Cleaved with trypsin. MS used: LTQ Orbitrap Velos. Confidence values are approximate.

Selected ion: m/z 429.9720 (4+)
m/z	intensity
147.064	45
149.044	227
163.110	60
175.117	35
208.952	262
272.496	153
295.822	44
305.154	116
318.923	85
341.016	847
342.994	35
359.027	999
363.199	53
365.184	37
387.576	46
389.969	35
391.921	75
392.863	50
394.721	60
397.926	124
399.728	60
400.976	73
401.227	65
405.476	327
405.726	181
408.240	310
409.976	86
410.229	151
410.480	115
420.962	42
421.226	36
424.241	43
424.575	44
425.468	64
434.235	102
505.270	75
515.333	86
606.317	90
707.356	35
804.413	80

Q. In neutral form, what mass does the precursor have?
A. The neutral mass is 1715.859 Da, from (m/z − 1.00728) × 4.

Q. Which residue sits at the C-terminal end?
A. Arginine, i.e. R.

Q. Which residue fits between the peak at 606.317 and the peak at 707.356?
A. Delta = 101.039; match: threonine (T) (residue mass 101.048).

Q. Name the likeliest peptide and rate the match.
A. [+304.2054]-RDRT[+79.9663]PTTAASTR (prob. 99%)

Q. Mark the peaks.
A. 405.476: prec-98^4+, 408.240: b4-98^2+, 405.726: prec-98^4+ 13C, 305.154: b4^3+, 434.235: y4, 606.317: y6, 804.413: y8, 505.270: y5, 425.468: prec-18^4+, 363.199: y3, 707.356: y7, 175.117: y1

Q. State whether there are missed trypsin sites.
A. 2 missed: after R1 and R3.